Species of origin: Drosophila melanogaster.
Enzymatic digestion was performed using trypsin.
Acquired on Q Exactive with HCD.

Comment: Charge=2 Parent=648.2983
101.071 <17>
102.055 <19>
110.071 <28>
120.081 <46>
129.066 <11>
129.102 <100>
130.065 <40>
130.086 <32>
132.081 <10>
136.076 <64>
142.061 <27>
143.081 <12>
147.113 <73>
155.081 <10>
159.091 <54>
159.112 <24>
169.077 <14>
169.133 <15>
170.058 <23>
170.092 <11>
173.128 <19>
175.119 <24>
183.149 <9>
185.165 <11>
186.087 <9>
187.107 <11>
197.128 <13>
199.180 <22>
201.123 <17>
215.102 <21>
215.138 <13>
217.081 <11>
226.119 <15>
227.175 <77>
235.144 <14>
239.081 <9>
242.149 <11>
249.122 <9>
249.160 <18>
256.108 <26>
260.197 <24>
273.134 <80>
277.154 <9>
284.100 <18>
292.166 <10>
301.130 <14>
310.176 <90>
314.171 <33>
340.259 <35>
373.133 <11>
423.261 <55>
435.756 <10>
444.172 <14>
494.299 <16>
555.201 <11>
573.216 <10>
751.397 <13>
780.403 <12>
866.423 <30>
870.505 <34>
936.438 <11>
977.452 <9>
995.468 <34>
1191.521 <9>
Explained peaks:
147.113	y1
260.197	y2
423.261	y3
494.299	y4
751.397	y6
866.423	y7
995.468	y8
301.130	b2
129.102	y1-H2O
130.086	y1-NH3
977.452	y8-H2O
284.100	b2-NH3
273.134	a2
373.133	internal-DEQ
444.172	internal-DEQA
101.071	Imm-Q
102.055	Imm-E
136.076	Imm-Y
159.091	Imm-W
Candidate peptides:
1) NWEDEQAYLK | confident
PTMs: none
Molecular formula: C58H82N14O20
Error: -0.7 ppm
Cleavages seen: 7 of 9
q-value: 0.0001
Order not fixed by the main ion series: N1-W2, E5-Q6